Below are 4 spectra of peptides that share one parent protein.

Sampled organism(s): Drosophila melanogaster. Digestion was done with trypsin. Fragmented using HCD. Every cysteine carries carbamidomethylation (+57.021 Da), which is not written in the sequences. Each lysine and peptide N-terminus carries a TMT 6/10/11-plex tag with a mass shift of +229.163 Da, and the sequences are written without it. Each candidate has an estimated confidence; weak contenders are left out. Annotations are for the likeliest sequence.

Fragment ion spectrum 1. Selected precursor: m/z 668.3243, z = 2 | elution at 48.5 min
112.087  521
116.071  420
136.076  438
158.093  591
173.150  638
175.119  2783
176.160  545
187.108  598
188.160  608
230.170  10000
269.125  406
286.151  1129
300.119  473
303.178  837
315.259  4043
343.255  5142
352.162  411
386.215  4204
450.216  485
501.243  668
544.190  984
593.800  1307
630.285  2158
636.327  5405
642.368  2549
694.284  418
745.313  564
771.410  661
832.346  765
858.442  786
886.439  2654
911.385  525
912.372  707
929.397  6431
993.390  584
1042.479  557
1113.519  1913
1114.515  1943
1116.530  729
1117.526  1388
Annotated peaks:
| m/z | ion |
|---|---|
| 230.170 | tag ion |
| 929.397 | y8-CH4SO |
| 636.327 | parent-CH4SO++ |
| 343.255 | b1 |
| 386.215 | y3-CH4SO |
| 315.259 | a1 |
| 175.119 | y1 |
| 886.439 | b6 |
| 642.368 | b4 |
| 630.285 | y5-CH4SO |
| 286.151 | y2-NH3 |
| 544.190 | int PSDED |
| 303.178 | y2 |
| 858.442 | a6 |
| 832.346 | y7-CH4SO |
| 501.243 | y4-CH4SO |
| 771.410 | b5 |
| 158.093 | y1-NH3 |
| 993.390 | y8 |
| 745.313 | y6-CH4SO |
| 112.087 | imm R-NH3 |
| 450.216 | y3 |
| 300.119 | int PSD |
| 694.284 | y5 |
Top candidate: LPSDEDM[+15.9949]QR
Match confidence: very strong, 99%
Other candidates: none found

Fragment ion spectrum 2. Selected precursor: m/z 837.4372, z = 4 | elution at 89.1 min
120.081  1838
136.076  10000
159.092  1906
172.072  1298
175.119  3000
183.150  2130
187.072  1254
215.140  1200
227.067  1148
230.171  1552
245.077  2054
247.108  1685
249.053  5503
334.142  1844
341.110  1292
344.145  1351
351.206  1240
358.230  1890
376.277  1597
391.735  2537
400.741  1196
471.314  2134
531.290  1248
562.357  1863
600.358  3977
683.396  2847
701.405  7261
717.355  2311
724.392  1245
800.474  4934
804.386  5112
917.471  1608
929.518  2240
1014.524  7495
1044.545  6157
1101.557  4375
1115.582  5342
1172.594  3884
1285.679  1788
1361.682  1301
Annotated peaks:
| m/z | ion |
|---|---|
| 136.076 | imm Y |
| 1014.524 | y9 |
| 701.405 | b4 |
| 1044.545 | b7 |
| 1115.582 | b8 |
| 804.386 | y7 |
| 800.474 | b5 |
| 1101.557 | y10 |
| 600.358 | b3 |
| 1172.594 | y11 |
| 175.119 | y1 |
| 683.396 | b4-H2O |
| 717.355 | y6 |
| 929.518 | b6 |
| 471.314 | b2 |
| 245.077 | int ED |
| 358.230 | b1 |
| 1285.679 | y12 |
| 917.471 | y8 |
| 230.171 | tag ion |
| 344.145 | int VED |
| 1361.682 | b10-H2O |
| 172.072 | int GN |
| 187.072 | int DA |
| 531.290 | y4 |
| 215.140 | int TL |
| 227.067 | int ED-H2O |
Top candidate: QIETVEDAYTLVGNGELLASPLSGEQVER
Match confidence: very strong, 99%
Other candidates: none found

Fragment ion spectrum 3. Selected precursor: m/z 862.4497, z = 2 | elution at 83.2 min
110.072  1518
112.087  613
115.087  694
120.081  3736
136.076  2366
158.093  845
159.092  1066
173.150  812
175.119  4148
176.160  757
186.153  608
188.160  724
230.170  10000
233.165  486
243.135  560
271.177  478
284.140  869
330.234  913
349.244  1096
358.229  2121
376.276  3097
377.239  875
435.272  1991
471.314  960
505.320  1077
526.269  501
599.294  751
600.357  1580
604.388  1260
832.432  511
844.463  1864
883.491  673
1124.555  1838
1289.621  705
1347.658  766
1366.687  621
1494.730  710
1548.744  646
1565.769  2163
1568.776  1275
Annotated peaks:
| m/z | ion |
|---|---|
| 230.170 | tag ion |
| 175.119 | y1 |
| 120.081 | imm F |
| 136.076 | imm Y |
| 358.229 | b1 |
| 1124.555 | y8 |
| 600.357 | b3 |
| 159.092 | imm W |
| 471.314 | b2 |
| 330.234 | a1 |
| 158.093 | y1-NH3 |
| 599.294 | y4 |
| 883.491 | b5 |
| 1366.687 | y10 |
| 112.087 | imm R-NH3 |
| 526.269 | int IEPW |
Top candidate: QIEPWLEFYNR
Match confidence: very strong, 99%
Other candidates: none found

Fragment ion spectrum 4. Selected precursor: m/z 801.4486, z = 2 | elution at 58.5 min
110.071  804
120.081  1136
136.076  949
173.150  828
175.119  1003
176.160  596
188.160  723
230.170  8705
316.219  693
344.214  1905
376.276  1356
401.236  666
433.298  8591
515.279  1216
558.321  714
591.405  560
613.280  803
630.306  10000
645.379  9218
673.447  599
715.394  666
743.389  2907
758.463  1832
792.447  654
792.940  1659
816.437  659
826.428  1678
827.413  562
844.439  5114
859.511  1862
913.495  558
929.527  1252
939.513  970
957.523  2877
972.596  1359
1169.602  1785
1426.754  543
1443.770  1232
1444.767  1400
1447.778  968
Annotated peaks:
| m/z | ion |
|---|---|
| 630.306 | b4 |
| 645.379 | y4 |
| 230.170 | tag ion |
| 433.298 | y2 |
| 844.439 | b6 |
| 743.389 | b5 |
| 957.523 | b7 |
| 344.214 | b1 |
| 859.511 | y6 |
| 758.463 | y5 |
| 1169.602 | b9 |
| 826.428 | b6-H2O |
| 792.940 | parent-NH3++ |
| 972.596 | y7 |
| 376.276 | y1 |
| 929.527 | a7 |
| 515.279 | b3 |
| 939.513 | b7-H2O |
| 613.280 | b4-NH3 |
| 316.219 | a1 |
| 401.236 | b2 |
| 715.394 | a5 |
| 792.447 | parent-H2O++ |
| 827.413 | b6-NH3 |
Top candidate: NGNDITLPDGK
Match confidence: very strong, 99%
Other candidates: none found

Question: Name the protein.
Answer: Ribonuclease Z, mitochondrial (RNaseZ, Q8MKW7).

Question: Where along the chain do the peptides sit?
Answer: NGNDITLPDGK (231-241), QIEPWLEFYNR (554-564), QIETVEDAYTLVGNGELLASPLSGEQVER (565-593), LPSDEDMQR (702-710).

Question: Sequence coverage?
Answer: Covered residues: 60/766 (8%).